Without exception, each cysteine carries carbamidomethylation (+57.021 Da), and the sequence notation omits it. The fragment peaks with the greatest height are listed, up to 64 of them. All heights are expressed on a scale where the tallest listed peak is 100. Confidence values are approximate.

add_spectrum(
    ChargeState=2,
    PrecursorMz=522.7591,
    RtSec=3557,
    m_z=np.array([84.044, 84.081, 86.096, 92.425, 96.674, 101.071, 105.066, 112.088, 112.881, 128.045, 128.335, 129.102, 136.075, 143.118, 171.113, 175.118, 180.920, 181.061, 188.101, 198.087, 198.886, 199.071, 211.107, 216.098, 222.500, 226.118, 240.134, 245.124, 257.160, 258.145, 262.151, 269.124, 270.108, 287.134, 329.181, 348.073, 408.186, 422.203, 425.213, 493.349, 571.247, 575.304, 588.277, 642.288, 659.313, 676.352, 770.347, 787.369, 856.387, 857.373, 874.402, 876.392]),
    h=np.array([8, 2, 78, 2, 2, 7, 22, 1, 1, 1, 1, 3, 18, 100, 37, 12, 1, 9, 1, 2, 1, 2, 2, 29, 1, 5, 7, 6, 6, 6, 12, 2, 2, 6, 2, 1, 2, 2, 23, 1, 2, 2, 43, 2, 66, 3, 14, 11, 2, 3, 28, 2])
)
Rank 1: GLSQAYYSR
Chance of being right: 99%
Modifications: none | Chemical formula: C46H69N13O15 | Theoretical neutral mass: 1043.5036 Da | Cleavages seen: 7 of 8 | Order not shown by the fragments: G1-L2
Peak identities: 175.118 [y_1]; 262.151 [y_2]; 425.213 [y_3]; 588.277 [y_4]; 659.313 [y_5]; 787.369 [y_6]; 874.402 [y_7]; 171.113 [b_2]; 258.145 [b_3]; 245.124 [y_2-NH3]; 408.186 [y_3-NH3]; 571.247 [y_4-NH3]; 642.288 [y_5-NH3]; 770.347 [y_6-NH3]; 856.387 [y_7-H2O]; 857.373 [y_7-NH3]; 240.134 [b_3-H2O]; 143.118 [a_2]; 188.101 [internal SQ-CO]; 198.087 [internal SQ-H2O]; 216.098 [internal SQ]; 269.124 [internal SQA-H2O]; 287.134 [internal SQA]; 329.181 [internal LSQ]; 84.044 [imm Q-NH3]; 86.096 [imm L/I]; 101.071 [imm Q]; 112.088 [imm R-NH3]; 136.075 [imm Y]

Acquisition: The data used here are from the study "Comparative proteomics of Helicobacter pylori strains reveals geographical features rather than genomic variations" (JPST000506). Experimental condition: organism: Helicobacter pylori. Proteins were proteolysed with trypsin.